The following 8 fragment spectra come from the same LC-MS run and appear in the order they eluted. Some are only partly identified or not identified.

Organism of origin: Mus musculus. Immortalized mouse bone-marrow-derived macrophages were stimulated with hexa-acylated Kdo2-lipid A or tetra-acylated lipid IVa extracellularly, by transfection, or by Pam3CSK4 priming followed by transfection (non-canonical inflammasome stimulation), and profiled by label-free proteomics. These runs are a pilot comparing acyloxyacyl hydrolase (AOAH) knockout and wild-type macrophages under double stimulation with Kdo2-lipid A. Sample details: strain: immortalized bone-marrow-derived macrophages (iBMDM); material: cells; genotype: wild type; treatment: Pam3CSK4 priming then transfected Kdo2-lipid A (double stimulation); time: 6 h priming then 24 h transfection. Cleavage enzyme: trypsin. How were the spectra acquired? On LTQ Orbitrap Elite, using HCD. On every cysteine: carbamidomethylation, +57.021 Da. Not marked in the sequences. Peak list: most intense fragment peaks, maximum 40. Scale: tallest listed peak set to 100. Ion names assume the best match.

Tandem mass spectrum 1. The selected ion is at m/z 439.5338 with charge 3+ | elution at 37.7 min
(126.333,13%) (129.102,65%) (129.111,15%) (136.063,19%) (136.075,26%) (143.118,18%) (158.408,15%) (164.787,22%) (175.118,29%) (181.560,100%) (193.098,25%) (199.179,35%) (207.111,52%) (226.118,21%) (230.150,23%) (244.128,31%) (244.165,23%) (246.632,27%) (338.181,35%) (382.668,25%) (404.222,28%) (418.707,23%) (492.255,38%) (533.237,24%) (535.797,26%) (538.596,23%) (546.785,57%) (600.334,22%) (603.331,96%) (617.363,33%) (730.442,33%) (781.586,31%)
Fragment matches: no ion series assigned
Top hit: no reliable match

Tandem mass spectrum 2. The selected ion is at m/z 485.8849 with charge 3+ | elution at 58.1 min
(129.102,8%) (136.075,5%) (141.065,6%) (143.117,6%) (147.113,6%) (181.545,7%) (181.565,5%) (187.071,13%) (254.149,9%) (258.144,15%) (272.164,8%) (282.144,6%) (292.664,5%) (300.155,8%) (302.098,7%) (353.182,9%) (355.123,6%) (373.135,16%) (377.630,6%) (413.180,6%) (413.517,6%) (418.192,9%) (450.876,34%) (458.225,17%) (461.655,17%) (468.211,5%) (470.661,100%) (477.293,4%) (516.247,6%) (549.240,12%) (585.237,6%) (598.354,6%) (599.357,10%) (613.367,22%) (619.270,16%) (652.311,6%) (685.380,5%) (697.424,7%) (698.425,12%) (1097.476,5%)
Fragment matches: no ion series assigned
Top hit: unassigned

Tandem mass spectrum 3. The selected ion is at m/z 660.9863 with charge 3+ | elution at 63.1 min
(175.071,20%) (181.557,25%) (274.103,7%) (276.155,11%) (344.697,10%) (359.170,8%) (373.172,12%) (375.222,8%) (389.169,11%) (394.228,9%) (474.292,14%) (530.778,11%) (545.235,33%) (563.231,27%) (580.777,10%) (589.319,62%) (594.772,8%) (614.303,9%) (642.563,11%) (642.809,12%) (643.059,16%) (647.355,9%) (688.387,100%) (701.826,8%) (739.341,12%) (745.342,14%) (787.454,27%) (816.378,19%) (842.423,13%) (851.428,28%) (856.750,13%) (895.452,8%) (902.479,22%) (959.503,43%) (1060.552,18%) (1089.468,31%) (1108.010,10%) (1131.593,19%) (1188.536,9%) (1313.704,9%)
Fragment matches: no ion series assigned
Top hit: not identified

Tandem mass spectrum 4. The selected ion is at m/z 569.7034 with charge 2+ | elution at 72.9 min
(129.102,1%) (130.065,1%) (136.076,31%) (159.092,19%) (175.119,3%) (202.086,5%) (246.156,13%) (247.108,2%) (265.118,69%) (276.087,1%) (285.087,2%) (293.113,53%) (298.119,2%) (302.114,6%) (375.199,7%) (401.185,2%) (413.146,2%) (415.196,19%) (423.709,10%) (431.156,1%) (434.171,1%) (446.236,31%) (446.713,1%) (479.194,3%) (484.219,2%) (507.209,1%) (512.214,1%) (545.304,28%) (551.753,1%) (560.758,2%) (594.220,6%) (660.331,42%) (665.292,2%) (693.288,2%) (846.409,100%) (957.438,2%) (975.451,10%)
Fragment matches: no ion series assigned
Top hit: no peptide assigned
Several fragments fit a peptide of similar m/z: YEWDVAEAR/2 at m/z 569.76, with y1 175.119, y2 246.156, b2 293.113, y3 375.199, y4 446.236, b3 479.194, y5 545.304, b4 594.220, y6 660.331, b5 693.288, y7 846.409, y8 975.451

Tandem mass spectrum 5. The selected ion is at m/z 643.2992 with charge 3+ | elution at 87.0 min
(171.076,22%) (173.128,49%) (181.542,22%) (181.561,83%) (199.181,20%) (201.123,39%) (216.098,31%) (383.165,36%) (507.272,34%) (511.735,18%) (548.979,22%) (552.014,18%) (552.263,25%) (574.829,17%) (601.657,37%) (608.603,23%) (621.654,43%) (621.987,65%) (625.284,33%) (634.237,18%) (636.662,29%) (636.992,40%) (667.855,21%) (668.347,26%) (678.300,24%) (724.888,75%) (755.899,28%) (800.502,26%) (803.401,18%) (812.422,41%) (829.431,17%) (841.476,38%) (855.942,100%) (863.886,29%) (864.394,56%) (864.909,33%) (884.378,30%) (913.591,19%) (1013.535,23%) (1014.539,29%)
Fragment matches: no ion series assigned
Top hit: none found

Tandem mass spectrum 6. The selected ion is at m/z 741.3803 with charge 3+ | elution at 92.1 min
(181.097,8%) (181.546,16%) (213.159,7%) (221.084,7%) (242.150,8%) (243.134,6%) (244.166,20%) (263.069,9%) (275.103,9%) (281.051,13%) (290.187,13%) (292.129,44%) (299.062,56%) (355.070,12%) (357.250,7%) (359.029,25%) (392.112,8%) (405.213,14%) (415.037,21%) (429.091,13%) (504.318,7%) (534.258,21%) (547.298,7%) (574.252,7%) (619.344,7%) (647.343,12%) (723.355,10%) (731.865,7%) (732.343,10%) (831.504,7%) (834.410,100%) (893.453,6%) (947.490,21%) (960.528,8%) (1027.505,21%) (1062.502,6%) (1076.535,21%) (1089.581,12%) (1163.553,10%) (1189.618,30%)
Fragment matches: no ion series assigned
Top hit: no confident match

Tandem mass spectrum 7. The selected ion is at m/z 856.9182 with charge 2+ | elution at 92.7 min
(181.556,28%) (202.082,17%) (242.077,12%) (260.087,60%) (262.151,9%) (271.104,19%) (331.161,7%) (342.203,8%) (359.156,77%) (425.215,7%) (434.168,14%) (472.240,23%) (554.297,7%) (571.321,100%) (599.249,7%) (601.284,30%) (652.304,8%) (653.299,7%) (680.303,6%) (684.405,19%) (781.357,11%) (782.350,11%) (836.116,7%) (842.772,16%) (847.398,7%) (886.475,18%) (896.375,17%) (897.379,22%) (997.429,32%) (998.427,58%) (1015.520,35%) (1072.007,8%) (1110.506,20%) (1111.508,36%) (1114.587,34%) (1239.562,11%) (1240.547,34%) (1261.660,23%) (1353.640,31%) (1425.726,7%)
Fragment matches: no ion series assigned
Top hit: unknown

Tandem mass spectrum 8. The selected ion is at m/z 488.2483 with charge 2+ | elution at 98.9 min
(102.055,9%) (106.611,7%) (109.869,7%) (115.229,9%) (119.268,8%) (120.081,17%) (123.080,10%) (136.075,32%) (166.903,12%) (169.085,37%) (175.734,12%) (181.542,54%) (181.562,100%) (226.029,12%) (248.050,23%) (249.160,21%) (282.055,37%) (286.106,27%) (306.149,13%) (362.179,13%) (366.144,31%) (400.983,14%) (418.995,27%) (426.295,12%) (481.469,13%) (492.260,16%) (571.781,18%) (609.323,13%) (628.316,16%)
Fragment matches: no ion series assigned
Top hit: no reliable match